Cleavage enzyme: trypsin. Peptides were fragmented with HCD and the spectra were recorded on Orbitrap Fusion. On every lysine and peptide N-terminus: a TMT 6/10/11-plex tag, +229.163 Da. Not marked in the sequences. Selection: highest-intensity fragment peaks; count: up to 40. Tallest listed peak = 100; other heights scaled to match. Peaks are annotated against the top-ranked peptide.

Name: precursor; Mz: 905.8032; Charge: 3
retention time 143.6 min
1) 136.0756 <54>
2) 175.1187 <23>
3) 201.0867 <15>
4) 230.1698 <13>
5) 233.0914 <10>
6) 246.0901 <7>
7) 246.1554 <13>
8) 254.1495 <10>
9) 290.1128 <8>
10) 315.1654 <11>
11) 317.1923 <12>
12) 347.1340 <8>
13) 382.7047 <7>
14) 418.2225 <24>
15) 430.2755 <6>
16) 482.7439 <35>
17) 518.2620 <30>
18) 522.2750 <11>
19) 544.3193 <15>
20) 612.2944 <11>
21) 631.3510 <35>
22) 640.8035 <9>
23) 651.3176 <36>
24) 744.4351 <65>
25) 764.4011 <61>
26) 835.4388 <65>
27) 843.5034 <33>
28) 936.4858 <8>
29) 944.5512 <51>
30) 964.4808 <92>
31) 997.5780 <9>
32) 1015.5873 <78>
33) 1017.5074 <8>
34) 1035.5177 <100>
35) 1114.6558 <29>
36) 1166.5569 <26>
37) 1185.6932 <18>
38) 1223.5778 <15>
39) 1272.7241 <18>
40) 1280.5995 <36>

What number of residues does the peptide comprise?
24 amino acid residues.

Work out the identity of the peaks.
y1 175.1187 | y2 246.1554 | y3 317.1923 | y4 430.2755 | y5 544.3193 | y6 631.3510 | y7 744.4351 | y8 843.5034 | y9 944.5512 | y10 1015.5873 | y11 1114.6558 | y12 1185.6932 | y13 1272.7241 | b2 522.2750 | b3 651.3176 | b4 764.4011 | b5 835.4388 | b6 964.4808 | b7 1035.5177 | b8 1166.5569 | b9 1223.5778 | b10 1280.5995 | y10-H2O 997.5780 | b7-H2O 1017.5074 | a6 936.4858 | internal AE 201.0867 | internal MGG 246.0901 | internal ISN 315.1654 | imm Y 136.0756 | intact tag 230.1698

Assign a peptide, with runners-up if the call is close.
YEELAEAMGGYSAVATVISNIAAR, probability 0.99

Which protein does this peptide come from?
Aminopeptidase (Dmel\CG31198, Q8IN25), residues 835 to 858.

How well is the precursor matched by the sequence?
The computed m/z is 905.8002; the error is therefore +3.3 ppm.

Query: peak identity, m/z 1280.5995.
m/z 1280.5995 is assigned as b10, that is, the first 10 residues (YEELAEAMGG), charge 1+.

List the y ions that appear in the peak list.
y1, y2, y3, y4, y5, y6, y7, y8, y9, y10, y11, y12 and y13.